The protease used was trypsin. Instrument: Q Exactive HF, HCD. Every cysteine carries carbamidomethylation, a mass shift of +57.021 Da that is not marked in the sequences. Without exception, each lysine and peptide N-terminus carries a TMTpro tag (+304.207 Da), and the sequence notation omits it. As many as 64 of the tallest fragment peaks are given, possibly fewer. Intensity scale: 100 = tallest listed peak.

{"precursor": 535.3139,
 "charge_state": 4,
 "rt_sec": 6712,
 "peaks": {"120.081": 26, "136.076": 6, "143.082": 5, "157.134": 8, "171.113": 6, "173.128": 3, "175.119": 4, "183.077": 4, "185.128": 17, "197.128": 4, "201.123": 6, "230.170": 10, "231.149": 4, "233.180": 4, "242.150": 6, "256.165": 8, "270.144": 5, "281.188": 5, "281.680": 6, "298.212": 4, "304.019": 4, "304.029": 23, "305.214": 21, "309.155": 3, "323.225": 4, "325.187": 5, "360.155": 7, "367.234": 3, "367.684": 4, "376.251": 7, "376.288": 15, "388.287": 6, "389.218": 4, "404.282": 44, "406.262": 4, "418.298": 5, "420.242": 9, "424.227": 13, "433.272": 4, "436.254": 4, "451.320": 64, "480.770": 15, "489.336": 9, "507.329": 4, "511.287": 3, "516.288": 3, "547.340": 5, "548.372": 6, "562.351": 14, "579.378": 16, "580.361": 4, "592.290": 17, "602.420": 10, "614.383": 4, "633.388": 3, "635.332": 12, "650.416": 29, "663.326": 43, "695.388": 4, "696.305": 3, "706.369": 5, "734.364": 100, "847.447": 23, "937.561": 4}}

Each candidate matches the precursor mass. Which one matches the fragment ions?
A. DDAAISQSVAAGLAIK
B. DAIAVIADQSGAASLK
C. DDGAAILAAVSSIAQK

C, that is, DDGAAILAAVSSIAQK. Matched b and y fragment ions: 2 for A, 3 for B and 9 for C.

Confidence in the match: almost certain
Labelled peaks: 143.082 (AA internal) | 157.134 (AI-CO internal) | 171.113 (AV internal) | 173.128 (SI-CO internal) | 185.128 (AI internal) | 201.123 (SI internal) | 242.150 (AAV internal) | 256.165 (AAI internal) | 281.680 (y2-NH3++) | 298.212 (AIL internal) | 305.214 (intact tag) | 420.242 (b1) | 451.320 (y1) | 562.351 (y2-NH3) | 579.378 (y2) | 592.290 (b3) | 633.388 (y3-NH3) | 635.332 (a4) | 650.416 (y3) | 663.326 (b4) | 706.369 (a5) | 734.364 (b5) | 847.447 (b6) | 937.561 (y6)